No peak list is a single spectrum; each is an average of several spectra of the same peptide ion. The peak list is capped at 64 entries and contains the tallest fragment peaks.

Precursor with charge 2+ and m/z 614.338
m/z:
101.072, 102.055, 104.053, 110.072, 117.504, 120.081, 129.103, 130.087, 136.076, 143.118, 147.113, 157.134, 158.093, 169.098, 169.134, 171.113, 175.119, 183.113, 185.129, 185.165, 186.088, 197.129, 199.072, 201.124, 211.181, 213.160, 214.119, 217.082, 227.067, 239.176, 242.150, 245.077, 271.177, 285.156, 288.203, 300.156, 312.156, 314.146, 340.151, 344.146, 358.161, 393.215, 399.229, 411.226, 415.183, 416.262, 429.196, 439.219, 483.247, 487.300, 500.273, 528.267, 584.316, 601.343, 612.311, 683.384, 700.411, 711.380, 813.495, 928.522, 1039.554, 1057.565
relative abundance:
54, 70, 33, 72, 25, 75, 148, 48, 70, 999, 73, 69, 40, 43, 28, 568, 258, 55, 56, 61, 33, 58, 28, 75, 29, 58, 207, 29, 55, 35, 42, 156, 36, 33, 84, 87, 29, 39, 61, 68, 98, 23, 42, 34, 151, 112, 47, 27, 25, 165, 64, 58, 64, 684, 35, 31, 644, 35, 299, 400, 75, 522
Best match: AVEDLVNAQIR
Probability: 0.99
Modified residues: none
Chemical formula: C52H90N16O18
Stretches of unproven order: A1-V2
Annotation: 101.072 (imm Q), 102.055 (imm E), 143.118 (a2), 158.093 (y1-NH3), 171.113 (b2), 175.119 (y1), 185.165 (internal LV-CO), 186.088 (internal NA), 213.160 (internal LV), 214.119 (internal VN), 217.082 (internal ED-CO), 227.067 (internal ED-H2O), 242.150 (internal QI), 245.077 (internal ED), 271.177 (y2-NH3), 285.156 (internal VNA), 288.203 (y2), 300.156 (b3), 314.146 (internal NAQ), 340.151 (internal EDL-H2O), 344.146 (internal VED), 358.161 (internal EDL), 415.183 (b4), 416.262 (y3), 487.300 (y4), 500.273 (a5), 528.267 (b5), 584.316 (y5-NH3), 601.343 (y5), 683.384 (y6-NH3), 700.411 (y6), 813.495 (y7), 928.522 (y8), 1039.554 (y9-H2O), 1057.565 (y9)

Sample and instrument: Derived from Escherichia coli. Fragmentation | HCD.